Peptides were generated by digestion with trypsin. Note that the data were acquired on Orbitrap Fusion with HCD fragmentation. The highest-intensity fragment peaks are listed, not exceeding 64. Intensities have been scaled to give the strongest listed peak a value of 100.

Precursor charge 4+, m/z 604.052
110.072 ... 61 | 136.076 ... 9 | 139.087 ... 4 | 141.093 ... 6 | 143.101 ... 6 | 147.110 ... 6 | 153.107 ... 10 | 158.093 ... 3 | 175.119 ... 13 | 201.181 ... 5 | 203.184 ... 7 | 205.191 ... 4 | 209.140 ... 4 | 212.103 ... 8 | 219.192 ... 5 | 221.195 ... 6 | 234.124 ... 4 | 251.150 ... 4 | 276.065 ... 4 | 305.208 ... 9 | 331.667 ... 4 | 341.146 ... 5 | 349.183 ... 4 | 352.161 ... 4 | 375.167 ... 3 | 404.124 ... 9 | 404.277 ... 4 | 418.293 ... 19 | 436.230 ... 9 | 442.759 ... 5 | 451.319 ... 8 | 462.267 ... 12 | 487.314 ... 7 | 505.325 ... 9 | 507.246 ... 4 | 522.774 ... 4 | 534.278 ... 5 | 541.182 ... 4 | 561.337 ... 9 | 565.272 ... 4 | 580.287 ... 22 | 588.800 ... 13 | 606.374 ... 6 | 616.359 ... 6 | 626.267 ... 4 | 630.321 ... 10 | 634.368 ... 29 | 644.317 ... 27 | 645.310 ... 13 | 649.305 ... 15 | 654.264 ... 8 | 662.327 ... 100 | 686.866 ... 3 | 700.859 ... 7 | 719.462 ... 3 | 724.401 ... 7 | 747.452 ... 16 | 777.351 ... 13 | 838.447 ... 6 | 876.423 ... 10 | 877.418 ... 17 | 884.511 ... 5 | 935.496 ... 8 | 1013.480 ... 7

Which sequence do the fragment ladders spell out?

At charge 4+, a precursor m/z of 604.052 gives a neutral mass of 2412.179 Da.

The y-ion series, read from the C-terminus, with a start of 19.018 (water plus a proton):
y1 175.119: +156.101 = R
y3 436.230: +261.111 = perhaps F + N (order unknown)
y4 565.272: +129.042 = E
y5 662.327: +97.055 = P
y6 777.351: +115.024 = D
y7 876.423: +99.072 = V
y8 1013.480: +137.057 = H
How far from the last y ion to MH+? 1399.71 = a gap, left open

b series from the N-terminal end, starting value H+ (1.007):
b1 418.293: +417.286 = L/I with the terminal +304.21
b2 505.325: +87.032 = S
b3 634.368: +129.043 = E
b4 747.452: +113.084 = L/I
b5 884.511: +137.059 = H

Between the cleavages of b 884.511 and y 1013.480, by the precursor mass: 516.20 = a gap, left open

These singly charged ions give only part of the sequence: [+304.2054]-LSELH<gap 516.20>HVDPE<gap 261.111>R. L = Leu or Ile.

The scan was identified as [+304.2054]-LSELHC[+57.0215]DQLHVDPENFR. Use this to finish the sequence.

Gap 516.20 -> C[+57.0215]DQL (516.200)
Gap 261.111 -> NF (261.111)
Peptide mass: 2412.180 Da (calculated).

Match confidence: confident
Assignments: {"imm(H)": 110.07, "y1-NH3": 158.09, "y1": 175.12, "internal LH": 251.15, "internal C[+57.0215]D": 276.07, "y5 2+": 331.67, "internal PEN": 341.15, "internal HVD": 352.16, "internal C[+57.0215]DQ": 404.12, "b1": 418.29, "y3": 436.23, "b5 2+": 442.76, "b2-H2O": 487.31, "b2": 505.33, "y8 2+": 507.25, "b6 2+": 522.77, "internal HC[+57.0215]DQ": 541.18, "y4": 565.27, "b7 2+": 580.29, "a3": 606.37, "b3-H2O": 616.36, "b3": 634.37, "b8 2+": 644.32, "y5": 662.33, "b9 2+": 700.86, "a4": 719.46, "b4": 747.45, "y6": 777.35, "y7": 876.42, "b5": 884.51, "y8": 1013.48}
Probably mixed in: [+304.2054]-GGDDLDPNYVLSSR [z=3] - y3 349.18, y4 462.27, b3 534.28, y5 561.34, b4 649.31, y6 724.40, b6 877.42, y8 935.50